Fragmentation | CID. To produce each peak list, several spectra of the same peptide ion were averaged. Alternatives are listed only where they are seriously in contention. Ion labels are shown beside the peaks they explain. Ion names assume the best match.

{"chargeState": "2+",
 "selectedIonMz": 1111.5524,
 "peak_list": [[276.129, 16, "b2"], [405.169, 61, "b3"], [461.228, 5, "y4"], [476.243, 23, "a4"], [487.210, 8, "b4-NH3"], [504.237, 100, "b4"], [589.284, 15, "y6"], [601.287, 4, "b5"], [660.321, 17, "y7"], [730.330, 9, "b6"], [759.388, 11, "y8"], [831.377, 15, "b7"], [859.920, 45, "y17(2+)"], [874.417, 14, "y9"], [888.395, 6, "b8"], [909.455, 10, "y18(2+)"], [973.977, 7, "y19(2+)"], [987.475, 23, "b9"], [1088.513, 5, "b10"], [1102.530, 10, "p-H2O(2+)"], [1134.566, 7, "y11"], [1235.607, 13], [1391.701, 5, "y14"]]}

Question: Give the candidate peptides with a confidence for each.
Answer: FQEVPETGVTFLDVAGADQAK
Assignment confidence: very strong

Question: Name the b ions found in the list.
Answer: b2, b3, b4, b5, b6, b7, b8, b9 and b10.

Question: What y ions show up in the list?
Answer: y4, y6, y7, y8, y9, y11, y14, y17, y18 and y19.